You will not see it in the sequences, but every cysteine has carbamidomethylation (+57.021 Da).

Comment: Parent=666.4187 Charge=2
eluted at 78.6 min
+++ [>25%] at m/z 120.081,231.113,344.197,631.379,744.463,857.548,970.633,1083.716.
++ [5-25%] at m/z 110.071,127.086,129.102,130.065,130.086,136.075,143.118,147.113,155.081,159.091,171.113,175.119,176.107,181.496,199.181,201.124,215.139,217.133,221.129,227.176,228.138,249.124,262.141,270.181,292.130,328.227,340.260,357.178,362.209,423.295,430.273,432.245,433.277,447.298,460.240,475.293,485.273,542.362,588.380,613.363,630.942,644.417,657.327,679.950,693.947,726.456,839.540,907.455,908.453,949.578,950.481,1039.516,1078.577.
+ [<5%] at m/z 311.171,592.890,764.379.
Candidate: FTLLLLPTGTKK (confidence 0.99)
Mods: none | Molecular formula: C64H110N14O16 | Mass error: +0.3 ppm | Explained intensity: 71% | Bonds covered: 8 of 11 | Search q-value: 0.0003 | Source protein: Proliferation-associated protein 2G4, putative (TGME49_279390, S8GGC0) | Observed mass: 1330.823 Da | Order not shown by the fragments: P7-T8, G9-K11
Annotation: 120.081 imm. F, 129.102 y1-H2O, 130.086 y1-NH3, 147.113 y1, 199.181 int(LL-CO), 215.139 int(TL), 221.129 a2, 227.176 int(LL), 231.113 b2-H2O, 249.124 b2, 328.227 int(TLL), 340.260 int(LLL), 344.197 b3-H2O, 357.178 int(PTGT), 362.209 b3, 433.277 y4, 447.298 a4, 475.293 b4, 485.273 int(PTGTK), 542.362 y10++, 588.380 b5, 592.890 y11++, 613.363 y6-H2O, 631.379 y6, 726.456 y7-H2O, 744.463 y7, 839.540 y8-H2O, 857.548 y8, 970.633 y9, 1083.716 y10

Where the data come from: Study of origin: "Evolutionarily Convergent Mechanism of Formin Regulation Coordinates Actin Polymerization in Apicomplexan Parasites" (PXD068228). The origin of the sample is Toxoplasma gondii ME49. The sample: strain: ME49; extract: in-gel tryptic digest. Cleaved with trypsin. Tandem mass spectra were obtained on Orbitrap Eclipse.